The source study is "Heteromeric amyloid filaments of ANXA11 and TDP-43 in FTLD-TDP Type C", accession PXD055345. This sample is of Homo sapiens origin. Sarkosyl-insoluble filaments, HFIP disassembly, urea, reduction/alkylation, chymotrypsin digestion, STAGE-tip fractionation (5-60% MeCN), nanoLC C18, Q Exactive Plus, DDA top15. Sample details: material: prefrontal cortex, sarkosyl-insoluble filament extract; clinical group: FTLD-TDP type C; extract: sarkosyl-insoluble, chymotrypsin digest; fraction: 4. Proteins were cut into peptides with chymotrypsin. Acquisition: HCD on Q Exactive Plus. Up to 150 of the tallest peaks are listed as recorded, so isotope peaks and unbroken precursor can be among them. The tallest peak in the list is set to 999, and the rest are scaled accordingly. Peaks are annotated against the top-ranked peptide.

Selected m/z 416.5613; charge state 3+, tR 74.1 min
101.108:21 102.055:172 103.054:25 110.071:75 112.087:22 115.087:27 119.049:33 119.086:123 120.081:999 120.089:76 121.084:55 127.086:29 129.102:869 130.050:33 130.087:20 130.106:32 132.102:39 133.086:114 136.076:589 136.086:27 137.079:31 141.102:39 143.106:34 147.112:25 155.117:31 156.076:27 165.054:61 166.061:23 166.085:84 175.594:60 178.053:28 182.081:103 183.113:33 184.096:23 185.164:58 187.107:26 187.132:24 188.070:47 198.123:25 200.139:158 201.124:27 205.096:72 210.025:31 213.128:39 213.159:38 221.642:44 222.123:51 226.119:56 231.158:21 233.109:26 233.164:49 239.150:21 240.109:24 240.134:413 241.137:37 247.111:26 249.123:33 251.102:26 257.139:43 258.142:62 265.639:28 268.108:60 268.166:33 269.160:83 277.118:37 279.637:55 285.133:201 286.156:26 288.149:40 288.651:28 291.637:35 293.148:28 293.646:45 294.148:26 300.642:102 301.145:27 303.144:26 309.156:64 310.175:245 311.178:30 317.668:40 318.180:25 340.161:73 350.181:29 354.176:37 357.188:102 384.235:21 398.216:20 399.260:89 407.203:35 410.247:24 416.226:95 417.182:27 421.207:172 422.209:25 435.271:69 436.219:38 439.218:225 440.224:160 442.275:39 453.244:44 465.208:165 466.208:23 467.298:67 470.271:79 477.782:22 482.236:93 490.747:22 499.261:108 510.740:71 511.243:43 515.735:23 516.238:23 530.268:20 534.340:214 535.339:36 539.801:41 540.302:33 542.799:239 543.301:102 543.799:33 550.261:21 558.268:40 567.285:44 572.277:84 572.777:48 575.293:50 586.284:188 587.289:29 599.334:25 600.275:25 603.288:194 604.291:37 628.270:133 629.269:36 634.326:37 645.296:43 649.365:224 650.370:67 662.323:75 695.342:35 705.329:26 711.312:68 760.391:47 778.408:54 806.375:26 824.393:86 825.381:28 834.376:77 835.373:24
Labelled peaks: {"166.085": "y1", "435.271": "y3", "534.340": "y4", "649.365": "y5", "778.408": "y6", "357.188": "b3", "470.271": "b4", "407.203": "b7 2+", "760.391": "y6-H2O", "226.119": "b2-NH3", "340.161": "b3-NH3", "453.244": "b4-NH3", "101.108": "a1", "442.275": "a4", "102.055": "imm(E)", "112.087": "imm(R-NH3)", "120.081": "imm(F)", "121.084": "imm(F) isotope", "535.339": "y4 isotope", "650.370": "y5 isotope"}
ID: KNNIEDVRLF
Est. probability: 99%
Next best: none close
Modified residues: none | Chemical formula: C55H90N16O17 | Monoisotopic mass: 1246.6670 Da | Precursor error: -3.9 ppm | Bonds covered: 6 of 9 | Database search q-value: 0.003 | Protein: Cyclin-G-associated kinase (GAK, O14976) | Position in protein: 432-441 | Precursor neutral mass: 1246.662 Da | Residues whose order the peaks leave open: K1-N3, R8-L9